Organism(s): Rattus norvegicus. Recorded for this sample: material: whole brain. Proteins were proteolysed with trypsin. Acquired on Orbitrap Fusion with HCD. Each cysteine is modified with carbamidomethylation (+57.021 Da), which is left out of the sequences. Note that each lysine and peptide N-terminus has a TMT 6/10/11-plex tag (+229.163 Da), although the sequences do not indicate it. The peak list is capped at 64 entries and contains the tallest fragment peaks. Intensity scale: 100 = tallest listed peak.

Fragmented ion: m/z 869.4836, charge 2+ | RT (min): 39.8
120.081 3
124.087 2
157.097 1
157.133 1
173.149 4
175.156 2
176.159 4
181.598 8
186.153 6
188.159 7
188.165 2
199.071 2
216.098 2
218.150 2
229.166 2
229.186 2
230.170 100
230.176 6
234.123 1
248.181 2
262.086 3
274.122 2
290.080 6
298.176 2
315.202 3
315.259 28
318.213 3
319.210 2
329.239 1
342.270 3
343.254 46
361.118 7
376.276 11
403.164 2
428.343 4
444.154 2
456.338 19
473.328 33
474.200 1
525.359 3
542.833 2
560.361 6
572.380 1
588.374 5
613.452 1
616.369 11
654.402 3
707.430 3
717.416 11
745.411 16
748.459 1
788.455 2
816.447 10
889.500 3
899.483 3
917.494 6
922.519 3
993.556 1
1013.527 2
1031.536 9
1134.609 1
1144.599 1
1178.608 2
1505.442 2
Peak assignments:
m/z 376.276: y1
m/z 473.328: y2
m/z 560.361: y3
m/z 707.430: y4
m/z 922.519: y6
m/z 993.556: y7
m/z 343.254: b1
m/z 456.338: b2
m/z 616.369: b3
m/z 745.411: b4
m/z 816.447: b5
m/z 917.494: b6
m/z 1031.536: b7
m/z 1178.608: b8
m/z 899.483: b6-H2O
m/z 1013.527: b7-H2O
m/z 315.259: a1
m/z 428.343: a2
m/z 588.374: a3
m/z 717.416: a4
m/z 788.455: a5
m/z 889.500: a6
m/z 216.098: int. TN
m/z 262.086: int. CE-CO
m/z 274.122: int. IC
m/z 290.080: int. CE
m/z 361.118: int. CEA
m/z 403.164: int. ICE
m/z 474.200: int. ICEA
m/z 120.081: F immonium
m/z 230.170: whole tag
Best hit: LICEATNFSPK (99%)
Theoretical neutral mass: 1736.9537 Da; Bonds covered: 10 of 10; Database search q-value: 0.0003; Observed mass: 1736.953 Da